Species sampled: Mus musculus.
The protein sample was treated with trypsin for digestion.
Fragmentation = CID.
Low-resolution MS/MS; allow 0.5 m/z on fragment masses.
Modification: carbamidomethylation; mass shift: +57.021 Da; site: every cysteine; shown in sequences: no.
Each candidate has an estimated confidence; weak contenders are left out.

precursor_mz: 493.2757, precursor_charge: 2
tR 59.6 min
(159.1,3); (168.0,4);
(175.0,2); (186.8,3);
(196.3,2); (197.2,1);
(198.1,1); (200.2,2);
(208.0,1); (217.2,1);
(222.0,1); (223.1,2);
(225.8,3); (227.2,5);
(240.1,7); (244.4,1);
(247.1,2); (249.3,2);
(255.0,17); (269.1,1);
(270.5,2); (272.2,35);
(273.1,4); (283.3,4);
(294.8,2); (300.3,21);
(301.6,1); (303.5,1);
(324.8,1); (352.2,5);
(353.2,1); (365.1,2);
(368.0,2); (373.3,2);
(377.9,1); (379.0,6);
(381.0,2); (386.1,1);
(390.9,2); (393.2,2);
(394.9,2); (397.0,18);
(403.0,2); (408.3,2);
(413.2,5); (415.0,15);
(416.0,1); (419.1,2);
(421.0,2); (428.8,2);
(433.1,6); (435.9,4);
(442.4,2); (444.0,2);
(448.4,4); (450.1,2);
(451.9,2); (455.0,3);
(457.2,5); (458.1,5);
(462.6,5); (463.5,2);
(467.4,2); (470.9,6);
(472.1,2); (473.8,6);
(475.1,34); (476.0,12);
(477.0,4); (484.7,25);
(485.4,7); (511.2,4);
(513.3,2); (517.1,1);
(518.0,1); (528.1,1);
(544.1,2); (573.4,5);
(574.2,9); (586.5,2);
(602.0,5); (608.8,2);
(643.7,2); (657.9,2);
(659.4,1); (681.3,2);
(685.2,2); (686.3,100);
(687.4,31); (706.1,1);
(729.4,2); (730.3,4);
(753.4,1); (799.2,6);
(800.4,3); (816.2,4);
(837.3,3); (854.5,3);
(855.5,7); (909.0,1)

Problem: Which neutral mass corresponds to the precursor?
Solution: It comes to 984.537 Da, via (m/z − 1.00728) × 2.

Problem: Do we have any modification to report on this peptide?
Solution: Yes, it bears a heavy SILAC label on K8.

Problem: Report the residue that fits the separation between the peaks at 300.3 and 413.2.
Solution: Gap 112.9: leucine or isoleucine (L/I), residue mass 113.1.

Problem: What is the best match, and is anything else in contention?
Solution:
1) WLLDFASK[Label:13C(6)] (98%)

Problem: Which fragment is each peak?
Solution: 240.1 y2, 458.1 y4, 573.4 y5, 686.3 y6, 300.3 b2, 413.2 b3, 272.2 a2, 687.4 y6 isotope